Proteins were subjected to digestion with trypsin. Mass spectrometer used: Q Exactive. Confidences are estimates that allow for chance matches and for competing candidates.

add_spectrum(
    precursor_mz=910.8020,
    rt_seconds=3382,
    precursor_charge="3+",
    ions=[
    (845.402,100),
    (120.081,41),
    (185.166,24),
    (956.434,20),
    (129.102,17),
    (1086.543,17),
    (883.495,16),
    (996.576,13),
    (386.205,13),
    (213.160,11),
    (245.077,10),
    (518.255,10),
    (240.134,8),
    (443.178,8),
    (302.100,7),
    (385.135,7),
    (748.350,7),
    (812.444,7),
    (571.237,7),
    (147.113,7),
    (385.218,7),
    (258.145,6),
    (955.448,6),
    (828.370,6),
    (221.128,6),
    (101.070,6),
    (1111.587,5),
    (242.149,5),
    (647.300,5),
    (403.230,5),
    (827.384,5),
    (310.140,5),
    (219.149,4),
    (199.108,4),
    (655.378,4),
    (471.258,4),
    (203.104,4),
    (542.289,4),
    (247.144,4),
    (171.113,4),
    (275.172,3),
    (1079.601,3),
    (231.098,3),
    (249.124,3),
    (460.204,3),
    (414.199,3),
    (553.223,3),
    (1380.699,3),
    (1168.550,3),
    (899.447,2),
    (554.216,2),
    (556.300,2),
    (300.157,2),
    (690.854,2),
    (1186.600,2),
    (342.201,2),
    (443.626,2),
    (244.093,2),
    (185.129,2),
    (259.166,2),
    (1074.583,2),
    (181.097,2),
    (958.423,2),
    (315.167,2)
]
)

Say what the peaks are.
y7 (845.402), imm. F (120.081), a2 (185.166), y8-NH3 (956.434), y1-H2O (129.102), y9 (1086.543), b9 (883.495), b10 (996.576), y3-NH3 (386.205), b2 (213.160), internal DE (245.077), y4 (518.255), internal PTED (443.178), internal DEG (302.100), y6 (748.350), b8 (812.444), internal PTEDQ (571.237), y1 (147.113), y3-H2O (385.218), y2-NH3 (258.145), y8-H2O (955.448), y7-NH3 (828.370), internal TF-CO (221.128), imm. Q (101.070), b11 (1111.587), internal LQ (242.149), y5 (647.300), y3 (403.230), y7-H2O (827.384), internal FV-CO (219.149), internal PT (199.108), internal TE-CO (203.104), internal FV (247.144), internal GI (171.113), y2 (275.172), internal TE (231.098), internal TF (249.124), y7-H2O++ (414.199), b14-H2O (1380.699), b11++ (556.300), internal AID (300.157), b14-H2O++ (690.854), y22-NH3++ (1186.600), b3 (342.201), internal DQ (244.093), internal IA (185.129), internal PT-H2O (181.097)

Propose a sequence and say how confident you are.
VIEKDGGIAIDEGTFVLQPTEDQQK (confident, 99%)